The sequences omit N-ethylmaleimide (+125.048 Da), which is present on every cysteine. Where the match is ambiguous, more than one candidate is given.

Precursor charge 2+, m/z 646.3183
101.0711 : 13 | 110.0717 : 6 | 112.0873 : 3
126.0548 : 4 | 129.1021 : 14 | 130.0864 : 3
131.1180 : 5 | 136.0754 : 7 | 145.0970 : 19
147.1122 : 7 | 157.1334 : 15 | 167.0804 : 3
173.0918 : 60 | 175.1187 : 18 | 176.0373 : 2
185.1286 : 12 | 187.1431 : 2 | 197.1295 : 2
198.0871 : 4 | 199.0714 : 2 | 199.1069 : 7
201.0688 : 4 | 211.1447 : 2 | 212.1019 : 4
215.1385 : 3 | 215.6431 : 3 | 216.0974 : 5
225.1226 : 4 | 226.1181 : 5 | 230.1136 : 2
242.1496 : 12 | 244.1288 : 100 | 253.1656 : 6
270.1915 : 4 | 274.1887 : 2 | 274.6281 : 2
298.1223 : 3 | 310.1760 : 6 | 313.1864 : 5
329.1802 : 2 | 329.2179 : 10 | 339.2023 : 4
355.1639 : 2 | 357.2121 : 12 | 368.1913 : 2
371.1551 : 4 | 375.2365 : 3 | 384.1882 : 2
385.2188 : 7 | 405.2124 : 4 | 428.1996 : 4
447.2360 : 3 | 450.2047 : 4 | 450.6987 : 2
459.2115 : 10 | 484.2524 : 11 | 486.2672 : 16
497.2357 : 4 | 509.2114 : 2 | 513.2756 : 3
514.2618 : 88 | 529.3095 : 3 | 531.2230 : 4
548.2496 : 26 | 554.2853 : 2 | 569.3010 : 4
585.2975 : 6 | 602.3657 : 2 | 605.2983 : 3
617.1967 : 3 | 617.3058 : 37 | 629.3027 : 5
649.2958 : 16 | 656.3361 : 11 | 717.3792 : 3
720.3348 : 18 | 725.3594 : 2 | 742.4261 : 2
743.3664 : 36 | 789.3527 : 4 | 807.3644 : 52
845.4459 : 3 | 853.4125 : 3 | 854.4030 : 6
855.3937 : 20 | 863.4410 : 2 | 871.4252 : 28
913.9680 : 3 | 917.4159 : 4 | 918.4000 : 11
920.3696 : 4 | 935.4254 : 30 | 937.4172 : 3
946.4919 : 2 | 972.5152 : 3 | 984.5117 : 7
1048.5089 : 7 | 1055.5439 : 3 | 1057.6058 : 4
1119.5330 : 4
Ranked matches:
#1 TAALQSATPM(ox)ER (0.99)
Elemental formula: C52H90N16O20S | Calculated monoisotopic mass: 1290.6238 Da | Explained intensity: 61% | Bonds covered: 8 of 11 | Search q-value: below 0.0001 | Protein match: Dystrophin (Dmd, P11530) | Protein's organism: Rattus norvegicus
Annotation:
* 101.0711 = Imm-Q
* 112.0873 = Imm-R-NH3
* 145.0970 = a2
* 157.1334 = int AL-CO
* 173.0918 = b2
* 175.1187 = y1
* 185.1286 = int AL
* 198.0871 = int QS-H2O
* 199.1069 = int TP
* 216.0974 = int QS
* 226.1181 = b3-H2O
* 242.1496 = int LQ
* 244.1288 = b3
* 313.1864 = int ALQ
* 329.1802 = int LQS
* 329.2179 = a4
* 339.2023 = b4-H2O
* 357.2121 = b4
* 459.2115 = y8-H2O++
* 484.2524 = y4-CH4SO
* 531.2230 = y4-NH3
* 548.2496 = y4
* 585.2975 = y5-CH4SO
* 649.2958 = y5
* 656.3361 = y6-CH4SO
* 720.3348 = y6
* 743.3664 = y7-CH4SO
* 789.3527 = y7-H2O
* 807.3644 = y7
* 871.4252 = y8-CH4SO
* 917.4159 = y8-H2O
* 918.4000 = y8-NH3
* 935.4254 = y8
* 984.5117 = y9-CH4SO
* 1048.5089 = y9
* 1055.5439 = y10-CH4SO

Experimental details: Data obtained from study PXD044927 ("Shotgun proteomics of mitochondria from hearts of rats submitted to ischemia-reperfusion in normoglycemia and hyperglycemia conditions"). Sample origin: Rattus norvegicus. Sample conditions: material: cardiac mitochondria; treatment: ex vivo ischemia-reperfusion; medium: hyperglycemic Krebs-Henseleit buffer. Peptides were produced with trypsin as the protease. Measured on Q Exactive HF.